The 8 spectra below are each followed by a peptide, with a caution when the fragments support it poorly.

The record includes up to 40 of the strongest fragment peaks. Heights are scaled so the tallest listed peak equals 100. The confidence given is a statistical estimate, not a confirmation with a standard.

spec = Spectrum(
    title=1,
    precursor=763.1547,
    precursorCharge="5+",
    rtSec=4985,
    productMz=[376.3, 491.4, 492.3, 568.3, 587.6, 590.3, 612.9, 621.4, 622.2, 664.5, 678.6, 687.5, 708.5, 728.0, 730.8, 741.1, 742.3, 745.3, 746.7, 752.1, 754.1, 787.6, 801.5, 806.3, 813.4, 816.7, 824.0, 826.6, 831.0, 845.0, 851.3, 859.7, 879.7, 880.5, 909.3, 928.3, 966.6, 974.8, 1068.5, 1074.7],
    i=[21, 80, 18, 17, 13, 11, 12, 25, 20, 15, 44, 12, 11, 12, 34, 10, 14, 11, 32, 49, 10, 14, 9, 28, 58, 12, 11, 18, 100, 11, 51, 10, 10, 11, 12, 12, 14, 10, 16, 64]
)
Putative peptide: [TMT6plex]-VPTEEEDGSSLEADMEC[Carbamidomethyl]PNQRPTESSDVDK[TMT6plex] with an M+2 precursor
Certainty: 0.90
Other possibilities: n/a
Theoretical neutral mass: 3808.7297 Da; Cleavages seen: 8 of 29; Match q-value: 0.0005
Fragment assignments: y1+ 376.3 | y2+ 491.4 | y2+ isotope 492.3 | y3+ 590.3 | y15+++ 664.5 | b11++ or y4-H2O+ 687.5 | y17+++ 746.7 | b12++ 752.1 | y19+++ 813.4 | b16++ 974.8 | b8-H2O+ 1068.5

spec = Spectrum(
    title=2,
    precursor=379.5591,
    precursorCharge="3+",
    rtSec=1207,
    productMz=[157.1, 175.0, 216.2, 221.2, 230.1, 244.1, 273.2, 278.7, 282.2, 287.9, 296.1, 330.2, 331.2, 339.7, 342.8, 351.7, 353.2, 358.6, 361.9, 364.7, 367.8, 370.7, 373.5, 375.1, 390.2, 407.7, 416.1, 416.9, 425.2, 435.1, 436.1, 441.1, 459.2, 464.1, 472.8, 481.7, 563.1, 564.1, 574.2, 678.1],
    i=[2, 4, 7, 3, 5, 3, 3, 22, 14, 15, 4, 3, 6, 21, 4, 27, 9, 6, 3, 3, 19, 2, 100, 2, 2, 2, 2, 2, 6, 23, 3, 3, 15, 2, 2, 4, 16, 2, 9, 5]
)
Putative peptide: K[TMT6plex]TDQFLR
Certainty: 0.75
Other possibilities: [TMT6plex]-KTDQFLR, probability 0.10
Fragment assignments, taking the likeliest candidate: y1+ 175.0 | y4++ 282.2 | y2+ or b3++ 287.9 | y5++ 339.7 | b4++ 351.7 | p-H2O+++ 373.5 | y6++ 390.2 | b5++ 425.2 | y3+ 435.1 | y3+ isotope 436.1 | b2-H2O+ 441.1 | b2+ 459.2 | b6++ 481.7 | y4+ 563.1 | y4+ isotope 564.1 | b3+ 574.2 | y5+ 678.1

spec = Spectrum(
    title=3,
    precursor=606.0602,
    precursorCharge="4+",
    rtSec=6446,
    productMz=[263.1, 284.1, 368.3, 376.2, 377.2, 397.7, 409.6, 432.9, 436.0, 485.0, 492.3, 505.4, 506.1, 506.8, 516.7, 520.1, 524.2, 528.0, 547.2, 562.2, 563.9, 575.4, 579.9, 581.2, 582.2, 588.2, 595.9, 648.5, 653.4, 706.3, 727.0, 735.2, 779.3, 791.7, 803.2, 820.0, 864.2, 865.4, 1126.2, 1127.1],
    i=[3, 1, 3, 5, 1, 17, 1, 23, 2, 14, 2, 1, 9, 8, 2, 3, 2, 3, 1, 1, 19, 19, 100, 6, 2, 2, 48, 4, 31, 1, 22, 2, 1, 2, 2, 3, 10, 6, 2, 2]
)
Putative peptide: [TMT6plex]-FFGPGEFDPSVDVYAM[Carbamidomethyl]K[TMT6plex]
Certainty: 0.30
Other possibilities: [TMT6plex]-FFGPGEFDPSVD[Carbamidomethyl]VYAMK[TMT6plex], probability 0.05
Fragment assignments, taking the likeliest candidate: b5++ 368.3 | y1+ 376.2 | b6++ 432.9 | b2-H2O+ or b7++ 506.1 | y6++ 506.8 | b2+ 524.2 | b8++ 563.9 | b3+ 581.2 | b3+ isotope 582.2 | y9++ 648.5 | b6+ 864.2 | b6+ isotope 865.4

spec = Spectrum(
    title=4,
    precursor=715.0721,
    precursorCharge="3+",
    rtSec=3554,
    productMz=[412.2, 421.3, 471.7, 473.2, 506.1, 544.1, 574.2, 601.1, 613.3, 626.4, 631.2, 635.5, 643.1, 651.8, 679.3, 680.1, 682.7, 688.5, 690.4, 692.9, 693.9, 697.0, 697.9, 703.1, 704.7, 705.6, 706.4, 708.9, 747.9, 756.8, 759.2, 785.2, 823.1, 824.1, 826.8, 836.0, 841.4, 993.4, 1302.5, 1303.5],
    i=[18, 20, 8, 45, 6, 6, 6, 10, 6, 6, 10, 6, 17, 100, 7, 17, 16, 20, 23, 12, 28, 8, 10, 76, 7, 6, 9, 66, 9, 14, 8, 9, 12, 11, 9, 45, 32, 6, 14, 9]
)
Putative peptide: [TMT6plex]-SETLVN[Deamidated]AQQTPLGTPK[TMT6plex]
Certainty: 0.70
Other possibilities: [TMT6plex]-SETLVNAQQ[Deamidated]TPLGTPK[TMT6plex], probability 0.10; [TMT6plex]-SETLVNAQ[Deamidated]QTPLGTPK[TMT6plex], probability 0.10
Fragment assignments, taking the likeliest candidate: y6++ 421.3 | y7++ 471.7 | y2+ 473.2 | y3+ 574.2 | b9++ 601.1 | y4-H2O+ 613.3 | y10-H2O++ 626.4 | y4+ 631.2 | y10++ 635.5 | b10++ 651.8 | y11++ 692.9 | p-H2O+++ 708.9 | b12-H2O++ 747.9 | b12++ 756.8 | b5+ 759.2 | b13++ 785.2 | b14-H2O++ 826.8 | b14++ 836.0 | y6+ 841.4 | b10+ 1302.5 | b10+ isotope 1303.5

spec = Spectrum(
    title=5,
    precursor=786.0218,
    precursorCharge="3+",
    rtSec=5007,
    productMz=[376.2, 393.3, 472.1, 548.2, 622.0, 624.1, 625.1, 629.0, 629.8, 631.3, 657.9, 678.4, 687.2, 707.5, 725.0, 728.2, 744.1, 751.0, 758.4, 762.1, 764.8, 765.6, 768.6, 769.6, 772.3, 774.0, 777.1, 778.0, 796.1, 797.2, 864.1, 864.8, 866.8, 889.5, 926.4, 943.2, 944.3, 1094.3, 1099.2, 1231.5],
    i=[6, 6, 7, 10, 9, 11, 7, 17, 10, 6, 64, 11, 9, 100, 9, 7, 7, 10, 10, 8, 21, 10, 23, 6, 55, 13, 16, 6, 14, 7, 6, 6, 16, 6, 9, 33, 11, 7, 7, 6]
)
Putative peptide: [TMT6plex]-SENNC[Carbamidomethyl]FLYGVFN[Deamidated]GYDGNR
Certainty: 0.75
Other possibilities: [TMT6plex]-SENNC[Carbamidomethyl]FLYGVFNGYDGN[Deamidated]R, probability 0.15
Fragment assignments, taking the likeliest candidate: y8++ 472.1 | y5+ 624.1 | b9++ 657.9 | b10++ 707.5 | y13++ 762.1 | y7+ 796.1 | y7+ isotope 797.2 | b13++ 866.8 | y8+ 943.2 | y8+ isotope 944.3 | b7+ 1094.3 | y10+ 1099.2

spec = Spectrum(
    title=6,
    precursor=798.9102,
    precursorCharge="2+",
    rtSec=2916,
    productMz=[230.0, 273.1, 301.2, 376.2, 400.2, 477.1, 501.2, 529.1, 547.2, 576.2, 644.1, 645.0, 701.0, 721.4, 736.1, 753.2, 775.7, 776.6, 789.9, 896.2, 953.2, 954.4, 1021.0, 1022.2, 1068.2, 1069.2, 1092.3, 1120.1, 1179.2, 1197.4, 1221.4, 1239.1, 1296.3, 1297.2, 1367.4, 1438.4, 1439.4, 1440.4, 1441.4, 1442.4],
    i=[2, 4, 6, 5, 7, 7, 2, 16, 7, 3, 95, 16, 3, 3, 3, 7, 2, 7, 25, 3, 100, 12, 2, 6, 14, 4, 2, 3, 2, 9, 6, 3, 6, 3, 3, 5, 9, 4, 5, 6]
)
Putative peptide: [TMT6plex]-AVEN[Deamidated]GC[Carbamidomethyl]C[Carbamidomethyl]VTK[TMT6plex]
Certainty: 0.98
Other possibilities: n/a
Theoretical neutral mass: 1595.8053 Da; Mass error: +0.3 ppm; Cleavages seen: 8 of 9; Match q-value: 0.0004
Fragment assignments: a1+ 273.1 | b1+ 301.2 | y1+ 376.2 | b2+ 400.2 | a3+ 501.2 | b3+ 529.1 | y3+ 576.2 | b4+ 644.1 | b4+ isotope 645.0 | b5+ 701.0 | y4+ 736.1 | p-H2O++ 789.9 | y5+ 896.2 | y6+ 953.2 | y6+ isotope 954.4 | y7+ 1068.2 | y7+ isotope 1069.2 | a8+ 1092.3 | y8+ 1197.4 | b9+ 1221.4 | y9+ 1296.3 | y9+ isotope 1297.2

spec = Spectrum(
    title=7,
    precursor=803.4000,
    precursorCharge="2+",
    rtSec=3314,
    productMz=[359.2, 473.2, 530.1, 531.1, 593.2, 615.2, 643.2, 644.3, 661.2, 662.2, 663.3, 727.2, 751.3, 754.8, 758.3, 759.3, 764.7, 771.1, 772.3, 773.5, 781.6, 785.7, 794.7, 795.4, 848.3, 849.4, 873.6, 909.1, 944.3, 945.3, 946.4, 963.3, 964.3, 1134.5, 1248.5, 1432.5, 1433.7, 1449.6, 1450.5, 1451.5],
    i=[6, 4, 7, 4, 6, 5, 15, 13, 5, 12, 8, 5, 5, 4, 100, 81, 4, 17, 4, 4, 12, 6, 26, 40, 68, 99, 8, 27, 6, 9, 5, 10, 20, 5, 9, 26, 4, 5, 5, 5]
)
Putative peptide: [TMT6plex]-ENGIN[Deamidated]GELTSADR
Certainty: 0.99
Other possibilities: n/a
Theoretical neutral mass: 1604.7845 Da; Mass error: +0.6 ppm; Cleavages seen: 6 of 12; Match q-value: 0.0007
Fragment assignments: b1+ 359.2 | b2+ 473.2 | b3+ 530.1 | a4+ 615.2 | b4+ 643.2 | y6+ 662.2 | b5+ 758.3 | p-NH3++ 795.4 | y8+ 848.3 | b7+ 944.3 | y9-H2O+ 945.3 | y9+ 963.3

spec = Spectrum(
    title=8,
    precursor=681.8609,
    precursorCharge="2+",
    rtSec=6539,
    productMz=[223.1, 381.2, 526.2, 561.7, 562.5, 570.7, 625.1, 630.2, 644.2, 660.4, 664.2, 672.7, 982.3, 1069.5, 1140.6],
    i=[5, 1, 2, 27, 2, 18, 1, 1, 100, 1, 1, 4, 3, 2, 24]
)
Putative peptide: [TMT6plex]-LLYDTFSAFG
Certainty: 0.90
Other possibilities: n/a
Theoretical neutral mass: 1361.7070 Da; Mass error: +0.2 ppm; Cleavages seen: 3 of 9; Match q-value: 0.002; Cleavage: one end was not made by the enzyme
Fragment assignments: y2+ 223.1 | y4+ 381.2 | p-H2O++ 672.7 | b6+ 982.3 | b7+ 1069.5 | b8+ 1140.6

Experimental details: The biological source of the sample is Mus musculus. The digest was prepared with trypsin. Spectra were acquired by CID fragmentation. Fragment masses are of low resolution, good to about 0.5 m/z.